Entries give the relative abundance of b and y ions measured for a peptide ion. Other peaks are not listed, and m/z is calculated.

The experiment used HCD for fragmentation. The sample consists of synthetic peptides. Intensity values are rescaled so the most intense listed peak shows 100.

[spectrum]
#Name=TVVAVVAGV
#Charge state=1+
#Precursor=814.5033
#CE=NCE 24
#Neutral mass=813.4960
m/z (Th) | I(rel) (%) | Annotation
201.123 | 2 | b2
246.145 | 3 | y3
300.192 | 7 | b3
345.213 | 5 | y4
371.229 | 47 | b4
444.282 | 8 | y5
470.297 | 100 | b5
515.319 | 7 | y6
569.366 | 77 | b6
614.387 | 5 | y7
640.403 | 59 | b7
697.424 | 27 | b8

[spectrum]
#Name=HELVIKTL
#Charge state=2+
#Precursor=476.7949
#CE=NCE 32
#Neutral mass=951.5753
m/z (Th) | I(rel) (%) | Annotation
132.102 | 13 | y1
233.150 | 60 | y2
267.109 | 70 | b2
360.724 | 2 | b6++
361.245 | 23 | y3
380.193 | 33 | b3
411.248 | 42 | b7++
474.329 | 8 | y4
479.261 | 100 | b4
573.397 | 3 | y5
592.345 | 59 | b5
686.481 | 7 | y6
720.440 | 14 | b6
815.524 | 5 | y7
821.488 | 1 | b7

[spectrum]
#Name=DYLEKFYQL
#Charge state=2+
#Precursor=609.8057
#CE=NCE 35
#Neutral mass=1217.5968
m/z (Th) | I(rel) (%) | Annotation
132.102 | 30 | y1
260.160 | 14 | y2
279.098 | 100 | b2
349.697 | 1 | y5++
392.182 | 22 | b3
423.224 | 8 | y3
521.224 | 17 | b4
552.292 | 1 | y8++
570.292 | 3 | y4
649.319 | 7 | b5
698.387 | 32 | y5
796.388 | 37 | b6
827.430 | 28 | y6
940.514 | 23 | y7
959.451 | 16 | b7
1087.510 | 3 | b8

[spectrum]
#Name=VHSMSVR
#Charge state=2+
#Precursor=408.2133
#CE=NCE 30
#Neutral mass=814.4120
m/z (Th) | I(rel) (%) | Annotation
175.119 | 19 | y1
237.135 | 36 | b2
324.167 | 2 | b3
358.679 | 72 | y6++
361.219 | 3 | y3
492.260 | 12 | y4
579.292 | 100 | y5
716.351 | 5 | y6

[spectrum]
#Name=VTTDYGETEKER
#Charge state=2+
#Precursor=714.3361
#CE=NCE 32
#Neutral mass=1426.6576
m/z (Th) | I(rel) (%) | Annotation
175.119 | 11 | y1
201.123 | 32 | b2
304.162 | 6 | y2
396.198 | 2 | y6++
417.198 | 16 | b4
424.709 | 7 | y7++
432.257 | 13 | y3
506.241 | 46 | y8++
561.299 | 8 | y4
563.754 | 23 | y9++
580.261 | 3 | b5
614.278 | 63 | y10++
662.347 | 32 | y5
664.802 | 56 | y11++
791.389 | 19 | y6
848.411 | 100 | y7
1011.474 | 58 | y8
1126.501 | 47 | y9
1227.549 | 73 | y10
1328.596 | 9 | y11

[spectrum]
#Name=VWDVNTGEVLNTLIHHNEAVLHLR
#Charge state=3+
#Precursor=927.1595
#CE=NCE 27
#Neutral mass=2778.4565
m/z (Th) | I(rel) (%) | Annotation
175.119 | 4 | y1
286.155 | 46 | b2
288.203 | 2 | y2
401.182 | 81 | b3
425.262 | 4 | y3
500.250 | 16 | b4
538.346 | 4 | y4
544.802 | 2 | y9++
613.331 | 6 | y10++
614.293 | 7 | b5
637.414 | 2 | y5
669.873 | 5 | y11++
708.452 | 4 | y6
715.341 | 6 | b6
726.415 | 4 | y12++
776.939 | 5 | y13++
833.960 | 13 | y14++
837.494 | 2 | y7
890.502 | 24 | y15++
901.405 | 2 | b8
940.037 | 23 | y16++
951.537 | 5 | y8
1000.473 | 2 | b9
1004.558 | 13 | y17++
1033.069 | 73 | y18++
1083.593 | 49 | y19++
1088.596 | 10 | y9
1113.557 | 1 | b10
1121.566 | 1 | b20++
1140.614 | 100 | y20++
1190.148 | 30 | y21++
1225.655 | 11 | y10
1247.662 | 86 | y22++
1338.739 | 4 | y11
1340.701 | 4 | y23++
1451.823 | 1 | y12

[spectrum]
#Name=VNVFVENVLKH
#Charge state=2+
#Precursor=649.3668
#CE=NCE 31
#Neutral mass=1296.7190
m/z (Th) | I(rel) (%) | Annotation
156.077 | 51 | y1
214.119 | 100 | b2
284.172 | 12 | y2
313.187 | 37 | b3
370.208 | 1 | y6++
397.256 | 10 | y3
419.743 | 2 | y7++
460.255 | 12 | b4
493.277 | 12 | y8++
496.324 | 3 | y4
542.811 | 18 | y9++
559.324 | 4 | b5
599.833 | 14 | y10++
610.367 | 9 | y5
688.366 | 5 | b6
739.410 | 23 | y6
838.478 | 31 | y7
901.478 | 4 | b8
985.547 | 51 | y8
1084.615 | 16 | y9
1198.658 | 3 | y10

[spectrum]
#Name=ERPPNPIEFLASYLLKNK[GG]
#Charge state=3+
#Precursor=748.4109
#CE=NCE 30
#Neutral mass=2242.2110
m/z (Th) | I(rel) (%) | Annotation
261.156 | 24 | y1
286.151 | 10 | b2
346.180 | 24 | b6++
375.199 | 29 | y2
402.722 | 13 | b7++
467.243 | 66 | b8++
503.294 | 55 | y3
525.801 | 9 | y8++
540.777 | 100 | b9++
594.299 | 33 | b5
597.319 | 62 | b10++
616.378 | 72 | y4
632.838 | 38 | b11++
676.354 | 17 | b12++
729.462 | 56 | y5
757.886 | 8 | b13++
804.436 | 18 | b7
814.428 | 11 | b14++
892.525 | 37 | y6
933.479 | 50 | b8
979.557 | 80 | y7
992.039 | 10 | b17++
1050.594 | 62 | y8
1080.547 | 43 | b9
1163.678 | 10 | y9
1193.631 | 19 | b10
1310.747 | 9 | y10

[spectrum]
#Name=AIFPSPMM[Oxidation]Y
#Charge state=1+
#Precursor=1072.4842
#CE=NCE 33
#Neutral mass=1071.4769
m/z (Th) | I(rel) (%) | Annotation
185.128 | 11 | b2
329.117 | 46 | y2
332.197 | 5 | b3
429.250 | 1 | b4
460.157 | 15 | y3
557.210 | 100 | y4
644.242 | 13 | y5
741.295 | 32 | y6
744.375 | 1 | b7
888.363 | 10 | y7

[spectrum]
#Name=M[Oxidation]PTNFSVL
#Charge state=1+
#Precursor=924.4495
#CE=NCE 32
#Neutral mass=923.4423
m/z (Th) | I(rel) (%) | Annotation
231.170 | 11 | y2
245.095 | 100 | b2
346.143 | 39 | b3
460.186 | 53 | b4
607.254 | 80 | b5
694.286 | 52 | b6
777.414 | 18 | y7
793.355 | 15 | b7

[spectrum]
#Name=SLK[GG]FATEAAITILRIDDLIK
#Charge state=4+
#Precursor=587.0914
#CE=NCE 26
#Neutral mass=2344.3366
m/z (Th) | I(rel) (%) | Annotation
147.113 | 8 | y1
201.123 | 16 | b2
373.281 | 7 | y3
443.261 | 8 | b3
481.751 | 4 | b8++
488.308 | 4 | y4
493.306 | 7 | y8++
549.848 | 17 | y9++
590.330 | 6 | b4
600.372 | 94 | y10++
656.914 | 68 | y11++
661.367 | 18 | b5
692.432 | 82 | y12++
715.747 | 30 | y18+++
716.419 | 28 | y6
727.951 | 100 | y13++
762.414 | 11 | b6
792.472 | 42 | y14++
842.996 | 22 | y15++
878.514 | 7 | y16++
891.457 | 12 | b7
962.494 | 5 | b8
1033.531 | 10 | b9